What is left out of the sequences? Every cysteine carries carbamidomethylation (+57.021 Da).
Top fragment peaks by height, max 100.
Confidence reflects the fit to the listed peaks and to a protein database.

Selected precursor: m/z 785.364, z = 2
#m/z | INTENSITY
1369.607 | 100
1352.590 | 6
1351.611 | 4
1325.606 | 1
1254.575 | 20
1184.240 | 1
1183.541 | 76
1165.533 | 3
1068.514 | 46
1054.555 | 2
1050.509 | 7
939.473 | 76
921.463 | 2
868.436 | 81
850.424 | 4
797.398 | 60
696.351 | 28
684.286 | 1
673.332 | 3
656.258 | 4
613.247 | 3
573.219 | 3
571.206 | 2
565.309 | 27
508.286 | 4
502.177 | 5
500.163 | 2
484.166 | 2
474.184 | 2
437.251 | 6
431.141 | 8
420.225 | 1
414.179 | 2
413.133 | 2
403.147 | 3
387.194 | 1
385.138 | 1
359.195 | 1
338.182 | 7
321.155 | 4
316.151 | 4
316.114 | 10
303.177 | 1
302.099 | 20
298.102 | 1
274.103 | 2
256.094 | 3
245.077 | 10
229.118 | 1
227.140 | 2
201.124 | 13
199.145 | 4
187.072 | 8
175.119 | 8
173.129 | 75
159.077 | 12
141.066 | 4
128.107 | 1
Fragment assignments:
y1 +R	175.12
y2 +Y	338.18
y3 +V	437.25
y4 +A	508.29
y5 +G	565.31
y6 +M	696.35
y7 +T	797.40
y8 +A	868.44
y9 +A	939.47
y10 +E	1068.51
y11 +D	1183.54
y12 +A	1254.58
y13 +N[Deamidated]	1369.61
b2 +SI	201.12
b3 +N[Deamidated]	316.15
y2-NH3	321.16
y3-NH3	420.23
y8-H2O	850.42
y9-H2O	921.46
y10-H2O	1050.51
y11-H2O	1165.53
y13-NH3	1352.59
b6-H2O	613.25
b7-H2O	684.29
a2	173.13
int(N[Deamidated]A-CO)	159.08
int(N[Deamidated]A)	187.07
int(IN[Deamidated])	229.12
int(DE)	245.08
int(ADE-H2O)	298.10
int(N[Deamidated]AD)	302.10
int(ADE)	316.11
int(N[Deamidated]ADE)	431.14
Top candidate: SIN[Deamidated]ADEAATMGAVYR (prob. 99%)
Elemental formula: C65H104N18O25S
Calculated monoisotopic mass: 1568.7141 Da
Intensity explained: 92%
Precursor neutral mass: 1568.713 Da
Order not shown by the fragments: S1-I2

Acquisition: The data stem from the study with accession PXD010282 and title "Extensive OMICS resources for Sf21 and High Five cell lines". Species listed for the study: Spodoptera frugiperda and Trichoplusia ni. Conditions of this sample: strain: High Five; material: cells; extract: tryptic peptides, high pH reversed-phase prefractionated; method: MaxQuant Andromeda peak list, HCD FTMS. The protease here was trypsin. Charge deconvolution was applied to those fragments whose charge was readable.